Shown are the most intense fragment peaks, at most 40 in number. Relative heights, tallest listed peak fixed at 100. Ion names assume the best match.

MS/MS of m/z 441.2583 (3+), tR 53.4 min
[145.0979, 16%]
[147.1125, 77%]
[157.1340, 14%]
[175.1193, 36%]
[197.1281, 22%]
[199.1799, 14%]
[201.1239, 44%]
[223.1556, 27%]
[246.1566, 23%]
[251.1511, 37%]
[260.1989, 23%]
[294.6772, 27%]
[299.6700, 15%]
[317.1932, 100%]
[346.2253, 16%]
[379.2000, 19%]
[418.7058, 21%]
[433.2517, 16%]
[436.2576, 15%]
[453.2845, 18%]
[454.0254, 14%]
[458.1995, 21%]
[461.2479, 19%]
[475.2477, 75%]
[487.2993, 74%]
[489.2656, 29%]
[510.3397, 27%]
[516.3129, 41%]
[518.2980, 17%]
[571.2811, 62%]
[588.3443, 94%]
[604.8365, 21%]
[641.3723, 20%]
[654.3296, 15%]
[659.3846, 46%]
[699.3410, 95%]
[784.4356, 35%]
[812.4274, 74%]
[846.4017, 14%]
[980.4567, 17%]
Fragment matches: 147.1125 [y1], 157.1340 [a2], 260.1989 [y2], 458.1995 [int(ARDD)], 475.2477 [b8^2], 510.3397 [y4], 571.2811 [b5], 604.8365 [y10^2], 699.3410 [b6], 784.4356 [a7], 812.4274 [b7]
Peptide: LARDDQIHILK
Match confidence: firm
Other contenders: n/a
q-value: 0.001
From protein: Polyunsaturated fatty acid 5-lipoxygenase (Alox5, P48999)
Neutral mass: 1320.753 Da

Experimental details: In terms of species, the sample is from Mus musculus. Proteins were proteolysed with trypsin. Tandem mass spectra were obtained on Orbitrap Exploris 480 by means of HCD fragmentation.